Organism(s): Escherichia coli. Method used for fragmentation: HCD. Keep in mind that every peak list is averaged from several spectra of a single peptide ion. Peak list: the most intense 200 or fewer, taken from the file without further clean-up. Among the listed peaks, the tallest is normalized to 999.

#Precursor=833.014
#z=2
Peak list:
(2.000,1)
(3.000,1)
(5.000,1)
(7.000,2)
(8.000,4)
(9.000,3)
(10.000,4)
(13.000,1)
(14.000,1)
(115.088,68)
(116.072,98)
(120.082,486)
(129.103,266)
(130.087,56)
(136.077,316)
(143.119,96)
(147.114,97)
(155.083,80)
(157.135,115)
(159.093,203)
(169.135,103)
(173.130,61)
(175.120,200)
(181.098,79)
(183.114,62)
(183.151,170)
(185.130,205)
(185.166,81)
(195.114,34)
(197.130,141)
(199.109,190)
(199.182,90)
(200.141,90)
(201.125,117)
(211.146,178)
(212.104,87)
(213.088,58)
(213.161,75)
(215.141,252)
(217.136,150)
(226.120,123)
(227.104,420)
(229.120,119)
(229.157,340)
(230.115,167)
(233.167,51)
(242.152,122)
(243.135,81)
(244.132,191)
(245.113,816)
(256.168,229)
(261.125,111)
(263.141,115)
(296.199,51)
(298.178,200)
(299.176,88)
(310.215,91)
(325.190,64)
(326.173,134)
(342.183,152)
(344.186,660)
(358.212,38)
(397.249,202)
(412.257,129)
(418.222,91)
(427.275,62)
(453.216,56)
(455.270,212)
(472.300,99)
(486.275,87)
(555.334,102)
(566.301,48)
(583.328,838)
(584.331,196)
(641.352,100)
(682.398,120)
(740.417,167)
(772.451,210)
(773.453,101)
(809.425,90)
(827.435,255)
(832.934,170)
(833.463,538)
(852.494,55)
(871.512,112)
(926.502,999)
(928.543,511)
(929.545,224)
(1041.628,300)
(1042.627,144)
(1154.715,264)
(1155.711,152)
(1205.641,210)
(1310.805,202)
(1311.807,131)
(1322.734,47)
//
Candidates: {"ALAVGVILGVGALIGWR": "99%"}
Elemental formula: C79H133N21O18
Intensity explained: 21%
Bond coverage: 10 of 16
Residues whose order the peaks leave open: A1-L2, G9-V10, G11-I14, G15-W16
Peak annotations:
157.135 a2
159.093 immonium W
175.120 y1
185.130 b2
256.168 b3
412.257 b5
418.222 y3
772.451 y7
773.453 y7 M+1
928.543 y9
929.545 y9 M+1
1041.628 y10
1042.627 y10 M+1
1154.715 y11
1155.711 y11 M+1
1310.805 y13
1311.807 y13 M+1